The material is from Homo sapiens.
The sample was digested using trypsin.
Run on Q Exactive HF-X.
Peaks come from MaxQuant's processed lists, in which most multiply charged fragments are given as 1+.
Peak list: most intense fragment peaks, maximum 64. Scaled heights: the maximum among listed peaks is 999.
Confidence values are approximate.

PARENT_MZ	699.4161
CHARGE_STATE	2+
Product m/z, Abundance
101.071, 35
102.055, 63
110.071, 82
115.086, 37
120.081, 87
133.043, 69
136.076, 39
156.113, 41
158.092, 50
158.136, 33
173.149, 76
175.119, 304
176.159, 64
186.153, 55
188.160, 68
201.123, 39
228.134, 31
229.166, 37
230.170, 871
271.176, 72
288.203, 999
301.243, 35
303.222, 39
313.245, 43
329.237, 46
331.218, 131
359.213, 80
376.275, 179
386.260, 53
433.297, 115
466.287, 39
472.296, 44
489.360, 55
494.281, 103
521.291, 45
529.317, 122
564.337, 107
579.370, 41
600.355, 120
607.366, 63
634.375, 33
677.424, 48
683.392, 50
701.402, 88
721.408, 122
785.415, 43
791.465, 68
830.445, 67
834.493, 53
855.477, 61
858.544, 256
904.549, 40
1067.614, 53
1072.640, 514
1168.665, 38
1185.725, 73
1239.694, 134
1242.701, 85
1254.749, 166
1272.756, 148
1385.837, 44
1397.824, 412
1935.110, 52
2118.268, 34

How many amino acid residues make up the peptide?
8 amino acid residues.

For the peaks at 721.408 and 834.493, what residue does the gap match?
Measured gap 113.085 versus residue mass 113.084: a match to leucine or isoleucine (L/I).

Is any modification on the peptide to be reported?
Yes, specifically a TMT 6/10/11-plex tag on the N-terminus and a TMT 6/10/11-plex tag on K8.

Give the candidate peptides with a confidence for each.
[+229.1629]-TYLNLMGK[+229.1629]
Assignment confidence: 99%

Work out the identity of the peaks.
Imm-Y (136.076), intact tag (230.170), a1 (303.222), b1 (331.218), y1 (376.275), y2 (433.297), a2 (466.287), b2 (494.281), y3 (564.337), a3 (579.370), b3 (607.366), y4 (677.424), b4 (721.408), y5 (791.465), b5 (834.493), y6 (904.549), y7 (1067.614), prec (1397.824)